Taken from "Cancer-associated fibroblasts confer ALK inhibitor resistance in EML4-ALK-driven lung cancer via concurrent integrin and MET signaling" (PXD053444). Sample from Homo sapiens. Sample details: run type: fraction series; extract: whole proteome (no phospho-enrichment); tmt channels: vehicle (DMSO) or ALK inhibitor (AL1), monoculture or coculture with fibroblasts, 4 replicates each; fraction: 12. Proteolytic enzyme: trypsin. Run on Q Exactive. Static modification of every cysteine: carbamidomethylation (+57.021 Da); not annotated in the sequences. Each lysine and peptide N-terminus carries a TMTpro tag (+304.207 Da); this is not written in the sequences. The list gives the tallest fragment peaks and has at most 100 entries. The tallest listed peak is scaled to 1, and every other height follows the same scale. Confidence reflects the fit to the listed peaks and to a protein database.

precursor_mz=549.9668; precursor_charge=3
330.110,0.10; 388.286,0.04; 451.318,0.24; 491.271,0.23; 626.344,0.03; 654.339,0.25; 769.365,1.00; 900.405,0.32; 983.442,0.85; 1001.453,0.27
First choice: GEYDMTVPK
ID confidence: 99%
Competing matches: -
Modifications: only the fixed ones
Share of listed intensity explained: 89%
Bonds covered: 5 of 8
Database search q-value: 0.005
From protein: Neuroblast differentiation-associated protein AHNAK (AHNAK, Q09666)
Organism: Homo sapiens
Precursor neutral mass: 1646.879 Da
Peak identities:
m/z 769.365: b4
m/z 983.442: b6-H2O
m/z 900.405: b5
m/z 1001.453: b6
m/z 654.339: b3
m/z 451.318: y1
m/z 626.344: a3